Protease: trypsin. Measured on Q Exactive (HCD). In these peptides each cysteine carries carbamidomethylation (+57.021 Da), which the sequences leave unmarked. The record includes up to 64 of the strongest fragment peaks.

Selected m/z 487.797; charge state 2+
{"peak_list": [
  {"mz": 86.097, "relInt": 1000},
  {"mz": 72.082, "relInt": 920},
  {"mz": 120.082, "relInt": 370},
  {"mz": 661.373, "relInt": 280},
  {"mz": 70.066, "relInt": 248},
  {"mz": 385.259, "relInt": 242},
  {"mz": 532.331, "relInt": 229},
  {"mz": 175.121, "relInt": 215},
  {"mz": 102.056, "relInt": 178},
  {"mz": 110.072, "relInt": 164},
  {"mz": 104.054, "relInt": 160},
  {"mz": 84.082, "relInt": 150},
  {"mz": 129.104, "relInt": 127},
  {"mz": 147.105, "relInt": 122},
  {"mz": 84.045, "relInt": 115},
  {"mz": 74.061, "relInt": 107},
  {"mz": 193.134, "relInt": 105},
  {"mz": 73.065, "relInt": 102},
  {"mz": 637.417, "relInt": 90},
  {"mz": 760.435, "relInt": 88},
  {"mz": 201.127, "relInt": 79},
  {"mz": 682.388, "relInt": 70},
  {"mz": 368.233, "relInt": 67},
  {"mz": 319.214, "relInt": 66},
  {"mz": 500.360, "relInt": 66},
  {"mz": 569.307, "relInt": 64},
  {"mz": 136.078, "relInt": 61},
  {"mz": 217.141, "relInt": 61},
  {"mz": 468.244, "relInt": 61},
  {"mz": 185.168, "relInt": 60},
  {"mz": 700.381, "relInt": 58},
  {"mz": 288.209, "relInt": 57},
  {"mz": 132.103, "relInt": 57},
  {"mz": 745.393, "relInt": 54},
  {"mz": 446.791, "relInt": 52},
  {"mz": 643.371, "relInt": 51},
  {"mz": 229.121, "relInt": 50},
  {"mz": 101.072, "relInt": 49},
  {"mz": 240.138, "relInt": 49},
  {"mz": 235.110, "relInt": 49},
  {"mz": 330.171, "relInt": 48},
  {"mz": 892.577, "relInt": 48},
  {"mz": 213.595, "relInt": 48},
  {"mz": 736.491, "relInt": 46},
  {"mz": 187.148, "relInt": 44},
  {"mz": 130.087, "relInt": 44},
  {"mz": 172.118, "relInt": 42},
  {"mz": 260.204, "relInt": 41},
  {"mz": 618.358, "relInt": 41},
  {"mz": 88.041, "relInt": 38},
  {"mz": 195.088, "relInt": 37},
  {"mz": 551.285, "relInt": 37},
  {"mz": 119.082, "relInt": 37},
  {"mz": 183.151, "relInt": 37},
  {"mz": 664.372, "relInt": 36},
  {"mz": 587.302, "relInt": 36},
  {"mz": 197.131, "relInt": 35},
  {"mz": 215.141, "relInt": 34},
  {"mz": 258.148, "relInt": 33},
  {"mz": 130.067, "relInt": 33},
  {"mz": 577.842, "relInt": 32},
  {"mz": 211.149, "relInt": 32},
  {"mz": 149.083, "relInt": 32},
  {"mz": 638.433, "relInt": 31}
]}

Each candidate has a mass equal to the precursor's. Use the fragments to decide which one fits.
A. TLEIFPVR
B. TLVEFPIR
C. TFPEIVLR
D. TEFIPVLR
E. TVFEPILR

TLVEFPIR, labeled B. In terms of matched b and y ions, the counts are 3 for A, 7 for B, 3 for C, 2 for D and 3 for E.

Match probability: 90%
Peak annotations: immonium P = 70.066, immonium V = 72.082, a1 = 74.061, immonium E-H2O = 84.045, immonium L/I = 86.097, immonium E = 102.056, immonium F = 120.082, y1 = 175.121, a2 = 187.148, b2-H2O = 197.131, internal VE-CO = 201.127, b2 = 215.141, internal VE = 229.121, y2 = 288.209, y3-NH3 = 368.233, y3 = 385.259, y4 = 532.331, y5-H2O = 643.371, y5 = 661.373, y6 = 760.435